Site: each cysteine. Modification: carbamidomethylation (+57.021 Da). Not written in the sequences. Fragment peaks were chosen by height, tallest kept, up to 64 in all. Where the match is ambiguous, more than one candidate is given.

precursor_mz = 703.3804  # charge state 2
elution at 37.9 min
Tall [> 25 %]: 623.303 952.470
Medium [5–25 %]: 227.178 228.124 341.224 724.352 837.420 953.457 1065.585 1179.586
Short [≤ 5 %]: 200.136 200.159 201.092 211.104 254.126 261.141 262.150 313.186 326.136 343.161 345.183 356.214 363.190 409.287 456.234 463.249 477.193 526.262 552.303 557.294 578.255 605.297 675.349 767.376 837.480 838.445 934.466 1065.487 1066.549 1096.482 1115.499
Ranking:
1. LLNLDITPYTDK (firm, 99%)
Modifications: none
Mass error: -2.7 ppm
Share of listed intensity explained: 85%
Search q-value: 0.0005
Source protein: Glutamine synthetase (COLO4_21622, A0A1R3IS79)
Protein positions: 65-76
Precursor neutral mass: 1404.746 Da
Fragment matches:
y2	262.150
y3	363.190
y4	526.262
y5	623.303
y6	724.352
y7	837.420
y8	952.470
y9	1065.585
y10	1179.586
b2	227.178
b3	341.224
y3-H2O	345.183
y5-H2O	605.297
y8-H2O	934.466
b5-NH3	552.303
int(NLD)	343.161
y8 13C	953.457

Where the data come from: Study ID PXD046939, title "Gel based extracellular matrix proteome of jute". This sample is of Corchorus olitorius origin. The study builds a reference extracellular matrix (cell wall) proteome of jute seedlings, the stem-rot-susceptible cultivar O-4. The ECM fraction was purified by mechanical disruption and CaCl2 extraction, checked for purity against crude extract and supernatants on 1-D gels, and gel bands of the enriched fraction were identified by LC-MS/MS in three biological replicates. The proteins were cleaved with trypsin. MS/MS acquired on TripleTOF 6600.